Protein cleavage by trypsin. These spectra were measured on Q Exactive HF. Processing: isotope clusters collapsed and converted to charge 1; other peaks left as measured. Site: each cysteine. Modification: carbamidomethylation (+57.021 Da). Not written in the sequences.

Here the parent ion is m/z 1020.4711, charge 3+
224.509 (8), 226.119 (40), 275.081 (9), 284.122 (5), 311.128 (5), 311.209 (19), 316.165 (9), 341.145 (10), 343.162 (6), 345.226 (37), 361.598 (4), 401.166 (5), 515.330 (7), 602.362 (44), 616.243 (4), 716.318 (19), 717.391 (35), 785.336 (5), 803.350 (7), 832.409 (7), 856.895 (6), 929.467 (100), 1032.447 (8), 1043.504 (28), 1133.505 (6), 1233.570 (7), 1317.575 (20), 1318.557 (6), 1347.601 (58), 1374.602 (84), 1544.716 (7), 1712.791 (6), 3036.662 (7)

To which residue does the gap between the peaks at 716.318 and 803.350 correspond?
Peak-to-peak difference 87.032; matches serine (S), residue mass 87.032.

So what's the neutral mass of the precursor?
Neutral mass: 3058.391 Da; formula: (m/z − 1.00728) × 3.

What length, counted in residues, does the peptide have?
31 residues in total.

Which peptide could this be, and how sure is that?
APFPSTN[+0.9840]STTQVDPAGLGGGCNPDDSGIGIR, 95%

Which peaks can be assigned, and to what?
226.119 is int PAG | 275.081 is int CN | 284.122 is int DPA | 316.165 is b3 | 341.145 is int DPAG | 343.162 is int QVD | 345.226 is y3 | 401.166 is int PSTN[+0.9840] | 515.330 is y5 | 602.362 is y6 | 716.318 is b7 | 717.391 is y7 | 785.336 is b8-H2O | 803.350 is b8 | 832.409 is y8 | 856.895 is y18++ | 929.467 is y9 | 1043.504 is y10 | 1133.505 is b11 | 1317.575 is y13 | 1347.601 is b13 | 1374.602 is y14 | 1544.716 is y16 | 1712.791 is y18

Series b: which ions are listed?
b3, b7, b8, b11 and b13.

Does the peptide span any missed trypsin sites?
No, none.